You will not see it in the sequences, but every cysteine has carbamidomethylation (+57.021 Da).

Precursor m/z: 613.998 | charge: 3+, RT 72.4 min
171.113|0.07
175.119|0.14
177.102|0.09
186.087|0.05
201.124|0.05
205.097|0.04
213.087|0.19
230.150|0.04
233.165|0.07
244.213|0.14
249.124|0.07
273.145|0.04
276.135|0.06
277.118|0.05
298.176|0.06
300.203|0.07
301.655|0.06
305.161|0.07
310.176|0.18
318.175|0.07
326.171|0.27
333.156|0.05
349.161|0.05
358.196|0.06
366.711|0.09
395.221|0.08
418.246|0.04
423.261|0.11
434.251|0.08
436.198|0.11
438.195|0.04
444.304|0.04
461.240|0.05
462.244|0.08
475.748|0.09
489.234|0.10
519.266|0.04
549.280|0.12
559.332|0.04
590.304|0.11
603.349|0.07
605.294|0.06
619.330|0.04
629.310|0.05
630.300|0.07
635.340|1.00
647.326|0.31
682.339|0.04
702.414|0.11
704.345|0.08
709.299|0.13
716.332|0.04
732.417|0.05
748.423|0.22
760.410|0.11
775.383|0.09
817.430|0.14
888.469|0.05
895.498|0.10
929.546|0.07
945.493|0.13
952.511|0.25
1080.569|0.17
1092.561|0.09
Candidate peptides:
1. GPHGIQGIGAGFIPDIYK: secure, 99%
Explained intensity: 65%
Cleavages seen: 12 of 17
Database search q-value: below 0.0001
Observed mass: 1838.972 Da
Order not fixed by the main ion series: G1-G4, P14-D15, Y17-K18
Fragment ions:
171.113|0.07 internal GI
175.119|0.14 ?
177.102|0.09 internal GF-CO
186.087|0.05 internal QG
201.124|0.05 ?
205.097|0.04 internal GF
213.087|0.19 internal PD
230.150|0.04 ?
233.165|0.07 ?
244.213|0.14 ?
249.124|0.07 ?
273.145|0.04 ?
276.135|0.06 internal AGF
277.118|0.05 ?
298.176|0.06 ?
300.203|0.07 ?
301.655|0.06 ?
305.161|0.07 ?
310.176|0.18 y2
318.175|0.07 y5²⁺
326.171|0.27 internal IPD
333.156|0.05 internal GAGF
349.161|0.05 b4
358.196|0.06 ?
366.711|0.09 ?
395.221|0.08 ?
418.246|0.04 ?
423.261|0.11 y3
434.251|0.08 a5
436.198|0.11 ?
438.195|0.04 ?
444.304|0.04 ?
461.240|0.05 ?
462.244|0.08 b5
475.748|0.09 ?
489.234|0.10 internal PDIY
519.266|0.04 ?
549.280|0.12 ?
559.332|0.04 ?
590.304|0.11 b6
603.349|0.07 ?
605.294|0.06 ?
619.330|0.04 a7
629.310|0.05 b7-H2O
630.300|0.07 b7-NH3
635.340|1.00 y5
647.326|0.31 b7
682.339|0.04 ?
702.414|0.11 ?
704.345|0.08 ?
709.299|0.13 ?
716.332|0.04 ?
732.417|0.05 a8
748.423|0.22 y6
760.410|0.11 b8
775.383|0.09 ?
817.430|0.14 b9
888.469|0.05 b10
895.498|0.10 y7
929.546|0.07 ?
945.493|0.13 b11
952.511|0.25 y8
1080.569|0.17 y10
1092.561|0.09 b12

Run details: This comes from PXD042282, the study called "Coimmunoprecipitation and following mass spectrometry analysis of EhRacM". Species sampled: Entamoeba histolytica HM-1:IMSS. Experimental condition: strain: HM-1:IMSS; material: trophozoites; genotype: HA-EhRacM overexpression; treatment: DSP crosslinking; medium: BIS medium; extract: anti-HA co-immunoprecipitation eluate. Proteins were proteolysed with trypsin. The data come from Orbitrap Fusion Lumos.